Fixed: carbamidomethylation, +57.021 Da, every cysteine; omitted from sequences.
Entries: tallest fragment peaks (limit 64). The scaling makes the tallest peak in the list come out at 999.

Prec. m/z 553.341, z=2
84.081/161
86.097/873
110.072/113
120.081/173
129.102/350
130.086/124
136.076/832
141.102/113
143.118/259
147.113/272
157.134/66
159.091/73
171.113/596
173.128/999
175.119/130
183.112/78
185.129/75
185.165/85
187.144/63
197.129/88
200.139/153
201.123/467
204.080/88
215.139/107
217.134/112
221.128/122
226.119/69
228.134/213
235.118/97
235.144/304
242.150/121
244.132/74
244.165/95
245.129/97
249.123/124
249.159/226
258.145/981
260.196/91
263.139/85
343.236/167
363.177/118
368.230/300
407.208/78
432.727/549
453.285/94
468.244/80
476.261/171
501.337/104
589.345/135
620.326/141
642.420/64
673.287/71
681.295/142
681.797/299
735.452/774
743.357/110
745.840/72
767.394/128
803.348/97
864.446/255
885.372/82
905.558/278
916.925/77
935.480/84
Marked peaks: a2 173.128 | b3 258.145 | imm. L/I 86.097 | y6 735.452 | internal LG 171.113 | b2 201.123 | y1-H2O 129.102 | y6²⁺ 368.230 | y8 905.558 | y1 147.113 | internal LG-CO 143.118 | internal LPHQ 476.261 | imm. K-NH3 84.081 | internal PHQII 589.345 | y1-NH3 130.086 | internal QI 242.150 | internal PHQ 363.177 | imm. H 110.072 | y4 501.337 | internal PH 235.118 | y8²⁺ 453.285 | y2 260.196 | b2-H2O 183.112
Candidate peptides: {"SLGLPHQIIK": "99%"}
Elemental formula: C51H88N14O13
Monoisotopic mass: 1104.6655 Da
Intensity explained: 55%
Bonds covered: 6 of 9
From protein: N-acyl-aliphatic-L-amino acid amidohydrolase (PSYICH_LOCUS15695, A0A9P0DDZ4)
Protein positions: 48-57
Species: Psylliodes chrysocephalus
Order not shown by the fragments: S1-L2, P5-H6, Q7-I8

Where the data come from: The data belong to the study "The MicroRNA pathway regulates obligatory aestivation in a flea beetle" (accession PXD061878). The analysed material came from Psylliodes chrysocephalus. Recorded for this sample: material: whole body, adult females (pool of 4). The proteins had been digested by trypsin. Instrument used: Q Exactive. Fragmentation used: HCD.